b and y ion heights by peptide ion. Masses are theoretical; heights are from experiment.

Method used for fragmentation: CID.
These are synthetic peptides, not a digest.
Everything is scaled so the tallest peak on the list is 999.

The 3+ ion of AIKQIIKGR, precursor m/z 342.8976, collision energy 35
	157.115 | 200 b(3)^2+
	185.128 | 50 b(2)
	232.140 | 50 y(2)
	237.163 | 20 y(4)^2+
	357.735 | 70 y(6)^2+
	360.235 | 140 y(3)
	421.782 | 999 y(7)^2+
	441.282 | 10 b(4)
	473.319 | 30 y(4)
	478.324 | 90 y(8)^2+
	554.366 | 60 b(5)
	586.404 | 30 y(5)
	714.462 | 30 y(6)

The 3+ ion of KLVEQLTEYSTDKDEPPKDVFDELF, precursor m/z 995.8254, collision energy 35
	341.255 | 20 b(3)
	470.297 | 40 b(4)
	471.269 | 30 b(8)^2+
	596.316 | 20 b(10)^2+
	598.356 | 30 b(5)
	603.806 | 20 y(10)^2+
	668.327 | 10 y(11)^2+
	670.308 | 20 y(5)
	704.354 | 10 b(12)^2+
	711.440 | 90 b(6)
	768.401 | 30 b(13)^2+
	769.377 | 50 y(6)
	789.888 | 40 y(13)^2+
	812.488 | 100 b(7)
	825.915 | 509 b(14)^2+
	847.401 | 70 y(14)^2+
	884.404 | 20 y(7)
	890.436 | 999 b(15)^2+
	897.925 | 130 y(15)^2+
	938.962 | 130 b(16)^2+
	941.530 | 789 b(8)
	987.489 | 30 b(17)^2+
	1012.499 | 20 y(8)
	1051.536 | 110 b(18)^2+
	1087.494 | 40 y(18)^2+
	1104.594 | 130 b(9)
	1109.551 | 250 y(9)
	1138.018 | 20 y(19)^2+
	1158.584 | 160 b(20)^2+
	1191.626 | 70 b(10)
	1194.560 | 40 y(20)^2+
	1206.604 | 260 y(10)
	1232.118 | 70 b(21)^2+
	1258.589 | 70 y(21)^2+
	1289.632 | 220 b(22)^2+
	1292.673 | 50 b(11)
	1323.111 | 70 y(22)^2+
	1335.647 | 70 y(11)
	1354.153 | 50 b(23)^2+
	1372.645 | 150 y(23)^2+
	1407.700 | 90 b(12)
	1410.695 | 90 b(24)^2+
	1429.187 | 210 y(24)^2+
	1450.674 | 30 y(12)
	1650.822 | 20 b(14)
	1779.865 | 40 b(15)

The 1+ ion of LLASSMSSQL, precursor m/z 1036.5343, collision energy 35
	347.193 | 30 y(3)
	385.245 | 20 b(4)
	434.225 | 70 y(4)
	472.277 | 50 b(5)
	565.265 | 120 y(5)
	603.317 | 240 b(6)
	652.297 | 210 y(6)
	690.349 | 160 b(7)
	739.329 | 889 y(7)
	777.381 | 220 b(8)
	810.366 | 999 y(8)
	905.440 | 959 b(9)
	923.450 | 140 y(9)

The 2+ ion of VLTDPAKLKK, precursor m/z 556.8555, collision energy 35
	213.160 | 270 b(2)
	275.208 | 60 y(2)
	314.207 | 60 b(3)
	342.742 | 180 y(6)^2+
	388.292 | 50 y(3)
	400.255 | 30 y(7)^2+
	429.234 | 280 b(4)
	450.779 | 440 y(8)^2+
	483.803 | 250 b(9)^2+
	507.321 | 250 y(9)^2+
	516.387 | 50 y(4)
	526.287 | 50 b(5)
	587.424 | 20 y(5)
	597.324 | 20 b(6)
	684.477 | 999 y(6)
	725.419 | 50 b(7)
	799.504 | 160 y(7)
	838.503 | 140 b(8)
	900.551 | 549 y(8)
	966.598 | 390 b(9)
	1013.635 | 20 y(9)